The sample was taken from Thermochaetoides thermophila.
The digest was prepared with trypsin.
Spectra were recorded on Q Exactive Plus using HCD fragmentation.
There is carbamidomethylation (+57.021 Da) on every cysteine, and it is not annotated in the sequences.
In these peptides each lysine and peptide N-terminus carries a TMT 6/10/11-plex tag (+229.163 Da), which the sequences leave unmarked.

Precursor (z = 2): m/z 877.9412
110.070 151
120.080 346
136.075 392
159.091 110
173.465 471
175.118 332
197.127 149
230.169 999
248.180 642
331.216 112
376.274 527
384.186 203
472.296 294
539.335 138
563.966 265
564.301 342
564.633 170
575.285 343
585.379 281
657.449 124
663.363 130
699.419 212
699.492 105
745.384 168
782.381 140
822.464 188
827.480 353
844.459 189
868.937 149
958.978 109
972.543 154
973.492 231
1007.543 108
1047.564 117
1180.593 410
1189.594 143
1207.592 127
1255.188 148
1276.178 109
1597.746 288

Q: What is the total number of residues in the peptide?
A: Its length is 13 residues.

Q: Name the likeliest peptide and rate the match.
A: TEDGLVEFSFPER (very high)

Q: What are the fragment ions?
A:
- 120.080: imm F
- 175.118: y1
- 230.169: intact tag
- 331.216: b1
- 384.186: y3-NH3
- 575.285: b3
- 745.384: b5
- 782.381: y6
- 844.459: b6
- 868.937: parent-H2O^2
- 973.492: b7
- 1180.593: y10
- 1189.594: b9-H2O
- 1207.592: b9

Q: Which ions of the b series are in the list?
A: b1, b3, b5, b6, b7 and b9.

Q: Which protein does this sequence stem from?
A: Acyltransferase-like protein (CTHT_0068560, G0SH37, Chaetomium thermophilum), residues 121 to 133.

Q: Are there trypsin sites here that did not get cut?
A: No, none.

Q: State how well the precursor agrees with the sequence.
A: Calculated m/z 877.9436 implies an error of -2.7 ppm.